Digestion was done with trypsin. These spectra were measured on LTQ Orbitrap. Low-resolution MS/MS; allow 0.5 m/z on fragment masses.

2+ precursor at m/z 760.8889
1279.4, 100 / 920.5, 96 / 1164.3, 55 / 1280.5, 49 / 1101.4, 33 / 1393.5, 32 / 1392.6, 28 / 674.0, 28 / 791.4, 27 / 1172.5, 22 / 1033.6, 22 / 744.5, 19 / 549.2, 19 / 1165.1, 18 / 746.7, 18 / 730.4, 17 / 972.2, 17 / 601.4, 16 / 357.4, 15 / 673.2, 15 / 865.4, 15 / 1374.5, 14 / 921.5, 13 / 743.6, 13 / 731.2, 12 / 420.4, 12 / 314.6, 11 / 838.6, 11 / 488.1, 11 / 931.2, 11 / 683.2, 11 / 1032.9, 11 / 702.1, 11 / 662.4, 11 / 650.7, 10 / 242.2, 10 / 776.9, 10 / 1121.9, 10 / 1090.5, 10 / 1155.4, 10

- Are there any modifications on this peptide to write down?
  No, none to report.

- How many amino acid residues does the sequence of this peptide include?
  Its length is 13 residues.

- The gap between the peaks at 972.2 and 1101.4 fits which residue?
  For a gap of 129.2, the match is glutamate (E), with residue mass 129.0.

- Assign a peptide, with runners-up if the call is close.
  - KIDMIEELEAMAK (almost certain)

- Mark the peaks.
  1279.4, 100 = y(11) / 920.5, 96 = y(8) / 1164.3, 55 = y(10) / 1280.5, 49 = y(11) iso1 / 1101.4, 33 = b(9) / 1393.5, 32 = ? / 1392.6, 28 = y(12) / 674.0, 28 = ? / 791.4, 27 = y(7) / 1172.5, 22 = b(10) / 1033.6, 22 = y(9) / 744.5, 19 = ? / 549.2, 19 = y(5) / 1165.1, 18 = ? / 746.7, 18 = ? / 730.4, 17 = b(6) / 972.2, 17 = b(8) / 601.4, 16 = b(5) / 357.4, 15 = ? / 673.2, 15 = ? / 865.4, 15 = ? / 1374.5, 14 = b(12) / 921.5, 13 = y(8) iso1 / 743.6, 13 = ? / 731.2, 12 = ? / 420.4, 12 = ? / 314.6, 11 = ? / 838.6, 11 = ? / 488.1, 11 = b(4) / 931.2, 11 = ? / 683.2, 11 = ? / 1032.9, 11 = ? / 702.1, 11 = ? / 662.4, 11 = y(6) / 650.7, 10 = ? / 242.2, 10 = b(2) / 776.9, 10 = ? / 1121.9, 10 = ? / 1090.5, 10 = ? / 1155.4, 10 = b(10)-NH3

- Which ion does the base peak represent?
  What appears at m/z 1279.4 is y(11), namely the last 11 residues (DMIEELEAMAK), charge 1+.

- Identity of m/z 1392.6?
  The peak at m/z 1392.6 is y(12): the last 12 residues (IDMIEELEAMAK), charge 1+.

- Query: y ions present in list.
  y5, y6, y7, y8, y9, y10, y11 and y12.